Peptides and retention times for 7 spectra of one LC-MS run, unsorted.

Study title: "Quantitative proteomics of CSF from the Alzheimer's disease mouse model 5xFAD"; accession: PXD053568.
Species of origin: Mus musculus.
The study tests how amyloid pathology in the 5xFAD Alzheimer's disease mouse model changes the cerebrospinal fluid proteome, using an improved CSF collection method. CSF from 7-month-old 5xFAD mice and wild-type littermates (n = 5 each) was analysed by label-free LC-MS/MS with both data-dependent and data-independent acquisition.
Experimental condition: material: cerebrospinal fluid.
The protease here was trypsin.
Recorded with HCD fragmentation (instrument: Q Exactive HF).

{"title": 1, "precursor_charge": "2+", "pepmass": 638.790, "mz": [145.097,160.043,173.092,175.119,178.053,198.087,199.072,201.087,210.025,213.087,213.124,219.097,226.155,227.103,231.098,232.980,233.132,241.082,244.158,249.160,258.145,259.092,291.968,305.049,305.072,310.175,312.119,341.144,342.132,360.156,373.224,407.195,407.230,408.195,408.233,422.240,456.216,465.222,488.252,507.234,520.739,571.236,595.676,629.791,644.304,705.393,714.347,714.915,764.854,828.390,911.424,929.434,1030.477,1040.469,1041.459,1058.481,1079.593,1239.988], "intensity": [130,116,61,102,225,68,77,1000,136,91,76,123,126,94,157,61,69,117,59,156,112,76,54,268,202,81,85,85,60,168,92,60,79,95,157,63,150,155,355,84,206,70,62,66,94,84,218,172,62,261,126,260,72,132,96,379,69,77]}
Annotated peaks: 219.097 -> y2 +EA, 226.155 -> b2 +KP, 373.224 -> b3 +F, 488.252 -> b4 +D, 714.347 -> b6 +PE, 828.390 -> b7 +N, 929.434 -> b8 +T, 465.222 -> b8(2+), 1058.481 -> b9 +E, 201.087 -> y2-H2O, 911.424 -> b8-H2O, 456.216 -> b8-H2O(2+), 1040.469 -> b9-H2O, 1041.459 -> b9-NH3, 520.739 -> b9-H2O(2+), 213.087 -> int DP, 227.103 -> int PE, 231.098 -> int TE, 241.082 -> int EE-H2O, 259.092 -> int EE, 341.144 -> int PEN, 342.132 -> int DPE, 360.156 -> int PFD, 571.236 -> int PENTE
Candidate sequences:
1. KPFDPENTEEA (almost certain, 99%)
Retention time: 36.7 min

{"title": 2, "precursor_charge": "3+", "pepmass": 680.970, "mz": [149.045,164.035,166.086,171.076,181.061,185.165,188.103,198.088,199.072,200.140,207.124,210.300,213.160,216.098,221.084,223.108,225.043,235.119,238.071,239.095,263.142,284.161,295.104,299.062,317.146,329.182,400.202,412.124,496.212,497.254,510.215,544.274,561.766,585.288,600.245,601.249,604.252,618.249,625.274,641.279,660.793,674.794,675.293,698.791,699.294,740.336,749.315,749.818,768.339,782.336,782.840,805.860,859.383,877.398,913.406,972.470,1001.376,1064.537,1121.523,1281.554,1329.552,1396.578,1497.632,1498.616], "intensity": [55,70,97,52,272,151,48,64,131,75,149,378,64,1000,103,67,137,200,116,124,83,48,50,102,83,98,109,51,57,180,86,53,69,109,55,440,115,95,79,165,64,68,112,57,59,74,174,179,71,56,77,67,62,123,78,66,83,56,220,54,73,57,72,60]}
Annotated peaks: 263.142 -> y2 +LM, 400.202 -> y3 +H, 497.254 -> y4 +P, 740.336 -> y6 +DQ, 877.398 -> y7 +H, 1121.523 -> y9 +PF, 1281.554 -> y10 +C[Carbamidomethyl], 641.279 -> y10(2+), 1396.578 -> y11 +D, 698.791 -> y11(2+), 1497.632 -> y12 +T, 749.315 -> y12(2+), 805.860 -> y13(2+) +L, 913.406 -> y15(2+) +TN, 216.098 -> b2 +SQ, 317.146 -> b3 +T, 544.274 -> b5 +NL, 859.383 -> y7-H2O, 198.088 -> b2-H2O, 199.072 -> b2-NH3, 188.103 -> a2, 675.293 -> p-NH3(3+), 207.124 -> int PH-CO, 235.119 -> int PH, 329.182 -> int TNL, 625.274 -> int PFHDQ, 699.294 -> y11(2+) isotope, 749.818 -> y12(2+) isotope
Candidate sequences:
1. SQTNLTDC[Carbamidomethyl]PFHDQPHLM (almost certain, 99%)
Retention time: 70.1 min

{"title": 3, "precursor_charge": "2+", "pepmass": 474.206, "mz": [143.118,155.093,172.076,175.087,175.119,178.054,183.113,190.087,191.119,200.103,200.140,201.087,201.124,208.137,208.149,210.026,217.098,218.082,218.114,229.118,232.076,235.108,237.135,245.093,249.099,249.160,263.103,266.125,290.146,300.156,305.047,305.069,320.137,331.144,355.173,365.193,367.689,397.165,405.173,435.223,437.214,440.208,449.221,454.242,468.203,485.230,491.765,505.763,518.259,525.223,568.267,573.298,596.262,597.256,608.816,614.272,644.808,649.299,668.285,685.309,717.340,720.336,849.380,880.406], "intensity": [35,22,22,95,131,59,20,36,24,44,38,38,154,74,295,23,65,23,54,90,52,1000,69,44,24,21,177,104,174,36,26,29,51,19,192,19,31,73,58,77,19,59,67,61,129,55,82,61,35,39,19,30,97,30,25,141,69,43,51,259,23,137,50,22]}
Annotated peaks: 218.114 -> y2 +QA, 355.173 -> y3 +H, 454.242 -> y4 +V, 614.272 -> y5 +C[Carbamidomethyl], 685.309 -> y6 +A, 263.103 -> b2 +DF, 200.103 -> y2-H2O, 201.087 -> y2-NH3, 437.214 -> y4-NH3, 668.285 -> y6-NH3, 245.093 -> b2-H2O, 235.108 -> a2, 331.144 -> int AC[Carbamidomethyl]V, 365.193 -> int VHQ, 397.165 -> int C[Carbamidomethyl]VH, 468.203 -> int AC[Carbamidomethyl]VH, 525.223 -> int C[Carbamidomethyl]VHQ
Candidate sequences:
1. DFAC[Carbamidomethyl]VHQA (almost certain, 99%)
Retention time: 35.1 min

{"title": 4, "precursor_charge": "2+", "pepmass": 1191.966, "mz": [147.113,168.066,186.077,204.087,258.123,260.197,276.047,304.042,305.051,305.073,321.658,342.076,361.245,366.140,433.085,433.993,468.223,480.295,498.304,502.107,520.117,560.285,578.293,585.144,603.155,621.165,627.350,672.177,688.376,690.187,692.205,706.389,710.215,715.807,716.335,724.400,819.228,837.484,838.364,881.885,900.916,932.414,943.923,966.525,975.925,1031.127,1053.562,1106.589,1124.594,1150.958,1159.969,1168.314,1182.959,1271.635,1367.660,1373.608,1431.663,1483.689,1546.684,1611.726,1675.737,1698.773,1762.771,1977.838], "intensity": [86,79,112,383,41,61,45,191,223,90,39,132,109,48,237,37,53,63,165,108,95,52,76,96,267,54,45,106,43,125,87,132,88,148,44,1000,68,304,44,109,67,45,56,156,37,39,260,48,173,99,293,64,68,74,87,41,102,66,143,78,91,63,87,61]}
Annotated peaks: 147.113 -> y1 +K, 260.197 -> y2 +I, 361.245 -> y3 +T, 498.304 -> y4 +H, 627.350 -> y5 +E, 724.400 -> y6 +P, 837.484 -> y7 +L, 966.525 -> y8 +E, 1053.562 -> y9 +S, 1124.594 -> y10 +A, 1271.635 -> y11 +M[Oxidation], 1431.663 -> y12 +C[Carbamidomethyl], 716.335 -> y12(2+), 1546.684 -> y13 +D, 1675.737 -> y14 +E, 838.364 -> y14(2+), 1762.771 -> y15 +S, 881.885 -> y15(2+), 932.414 -> y16(2+) +T, 975.925 -> y17(2+) +S, 304.042 -> b2 +C[Pyro-carbamidomethyl]C[Carbamidomethyl], 433.085 -> b3 +E, 520.117 -> b4 +S, 621.165 -> b5 +T, 480.295 -> y4-H2O, 706.389 -> y6-H2O, 1106.589 -> y10-H2O, 1367.660 -> y12-CH4SO, 1611.726 -> y14-CH4SO, 1698.773 -> y15-CH4SO, 943.923 -> y17-CH4SO(2+), 502.107 -> b4-H2O, 603.155 -> b5-H2O, 690.187 -> b6-H2O, 819.228 -> b7-H2O, 276.047 -> a2, 1159.969 -> p-CH4SO(2+), 1182.959 -> p-H2O(2+), 578.293 -> int PEHTI
Candidate sequences:
1. C[Pyro-carbamidomethyl]C[Carbamidomethyl]ESTSEDC[Carbamidomethyl]M[Oxidation]ASELPEHTIK (highly likely, 90%)
Retention time: 55.2 min

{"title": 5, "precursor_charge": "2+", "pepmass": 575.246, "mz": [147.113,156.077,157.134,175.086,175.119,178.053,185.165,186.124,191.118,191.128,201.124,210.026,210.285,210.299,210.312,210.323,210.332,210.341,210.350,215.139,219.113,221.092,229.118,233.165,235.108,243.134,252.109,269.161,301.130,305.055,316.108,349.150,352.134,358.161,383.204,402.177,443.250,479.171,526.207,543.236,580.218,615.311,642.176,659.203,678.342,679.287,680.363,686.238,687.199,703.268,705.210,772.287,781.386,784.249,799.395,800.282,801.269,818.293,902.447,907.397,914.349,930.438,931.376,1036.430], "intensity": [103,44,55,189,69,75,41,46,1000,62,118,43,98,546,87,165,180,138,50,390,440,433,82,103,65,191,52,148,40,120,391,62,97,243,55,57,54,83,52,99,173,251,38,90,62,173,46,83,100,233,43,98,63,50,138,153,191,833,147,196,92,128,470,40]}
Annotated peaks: 269.161 -> y2 +HI, 383.204 -> y3 +N, 543.236 -> y4 +C[Carbamidomethyl], 703.268 -> y5 +C[Carbamidomethyl], 352.134 -> y5(2+), 818.293 -> y6 +D, 931.376 -> y7 +I, 219.113 -> b2 +AF, 526.207 -> y4-NH3, 686.238 -> y5-NH3, 800.282 -> y6-H2O, 801.269 -> y6-NH3, 914.349 -> y7-NH3, 191.118 -> a2
Candidate sequences:
1. AFIDC[Carbamidomethyl]C[Carbamidomethyl]NHI (almost certain, 99%)
Retention time: 56.1 min

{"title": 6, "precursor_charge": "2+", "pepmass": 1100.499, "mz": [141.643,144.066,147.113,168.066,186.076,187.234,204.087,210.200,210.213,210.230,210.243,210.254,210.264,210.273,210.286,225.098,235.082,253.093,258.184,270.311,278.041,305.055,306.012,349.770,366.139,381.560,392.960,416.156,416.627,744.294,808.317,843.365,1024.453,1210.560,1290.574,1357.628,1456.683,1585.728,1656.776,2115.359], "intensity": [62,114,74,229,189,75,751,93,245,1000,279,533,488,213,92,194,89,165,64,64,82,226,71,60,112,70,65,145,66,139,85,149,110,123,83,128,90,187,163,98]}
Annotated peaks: 147.113 -> y1 +K, 1024.453 -> y9, 1210.560 -> y11 +SV, 1357.628 -> y12 +F, 1456.683 -> y13 +V, 1585.728 -> y14 +E, 1656.776 -> y15 +A, 253.093 -> b2 +N[Deamidated]H, 416.156 -> b3 +Y, 744.294 -> b6 +QAE, 843.365 -> b7 +V, 1290.574 -> b11, 235.082 -> b2-H2O, 225.098 -> a2
Candidate sequences:
1. N[Deamidated]HYQAEVFSVNFAESEEAK (almost certain, 98%)
Retention time: 82.8 min

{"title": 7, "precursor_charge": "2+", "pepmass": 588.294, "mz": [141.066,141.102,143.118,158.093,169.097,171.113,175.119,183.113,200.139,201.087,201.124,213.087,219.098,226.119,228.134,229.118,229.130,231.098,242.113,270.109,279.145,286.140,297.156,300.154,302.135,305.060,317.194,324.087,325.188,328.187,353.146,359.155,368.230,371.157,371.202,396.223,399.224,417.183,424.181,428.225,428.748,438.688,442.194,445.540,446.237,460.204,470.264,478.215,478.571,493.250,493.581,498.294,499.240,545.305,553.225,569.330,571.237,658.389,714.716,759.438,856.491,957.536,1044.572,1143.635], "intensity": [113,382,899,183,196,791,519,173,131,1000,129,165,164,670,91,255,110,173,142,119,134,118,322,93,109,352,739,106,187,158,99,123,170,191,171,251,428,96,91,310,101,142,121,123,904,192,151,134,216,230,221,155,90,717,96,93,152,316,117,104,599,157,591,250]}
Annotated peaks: 219.098 -> y2 +EA, 478.215 -> y5 +TGT, 171.113 -> b2 +AV, 399.224 -> b4 +LD, 498.294 -> b5 +V, 569.330 -> b6 +A, 201.087 -> y2-H2O, 302.135 -> y3-H2O, 359.155 -> y4-H2O, 460.204 -> y5-H2O, 143.118 -> a2, 286.140 -> int DVA, 300.154 -> int VAE, 328.187 -> int VLD
Candidate sequences:
1. AVLDVAETGTEA (almost certain, 99%)
Retention time: 61.7 min